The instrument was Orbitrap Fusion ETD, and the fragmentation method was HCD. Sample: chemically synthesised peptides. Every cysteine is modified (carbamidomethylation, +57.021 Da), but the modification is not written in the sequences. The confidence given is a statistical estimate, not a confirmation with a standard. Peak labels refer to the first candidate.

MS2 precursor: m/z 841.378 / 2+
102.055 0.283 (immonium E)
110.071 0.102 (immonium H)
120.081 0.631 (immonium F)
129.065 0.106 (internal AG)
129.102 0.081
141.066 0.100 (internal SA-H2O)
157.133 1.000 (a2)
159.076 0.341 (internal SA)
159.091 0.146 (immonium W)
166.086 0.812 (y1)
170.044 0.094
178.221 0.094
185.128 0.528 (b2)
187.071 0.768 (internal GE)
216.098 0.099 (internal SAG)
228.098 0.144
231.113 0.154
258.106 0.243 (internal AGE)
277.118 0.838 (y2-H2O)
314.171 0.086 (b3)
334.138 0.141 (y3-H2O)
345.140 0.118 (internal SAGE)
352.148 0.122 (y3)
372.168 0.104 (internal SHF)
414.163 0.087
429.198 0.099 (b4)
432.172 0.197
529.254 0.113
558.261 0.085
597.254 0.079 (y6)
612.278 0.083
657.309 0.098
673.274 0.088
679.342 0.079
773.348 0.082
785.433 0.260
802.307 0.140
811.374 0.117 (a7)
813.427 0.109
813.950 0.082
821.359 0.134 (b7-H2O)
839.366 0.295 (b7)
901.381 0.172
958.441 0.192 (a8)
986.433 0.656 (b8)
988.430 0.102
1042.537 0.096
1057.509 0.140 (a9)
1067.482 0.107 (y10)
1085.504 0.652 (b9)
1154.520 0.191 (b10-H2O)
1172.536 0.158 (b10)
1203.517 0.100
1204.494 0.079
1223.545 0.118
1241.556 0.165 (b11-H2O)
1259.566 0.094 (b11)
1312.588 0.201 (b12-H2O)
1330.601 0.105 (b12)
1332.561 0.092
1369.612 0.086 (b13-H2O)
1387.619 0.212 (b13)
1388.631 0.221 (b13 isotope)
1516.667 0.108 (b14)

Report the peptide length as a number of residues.
Its length is 15 residues.

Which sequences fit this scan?
1. AIEDWSHFVSSAGEF (99%)

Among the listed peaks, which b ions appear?
b2, b3, b4, b7, b8, b9, b10, b11, b12, b13 and b14.

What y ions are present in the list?
y1, y3, y6 and y10.

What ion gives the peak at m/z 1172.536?
For m/z 1172.536, the assignment is b10: the first 10 residues (AIEDWSHFVS), charge 1+.

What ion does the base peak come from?
m/z 157.133, ion a2, the first 2 residues (AI), charge 1+, minus CO.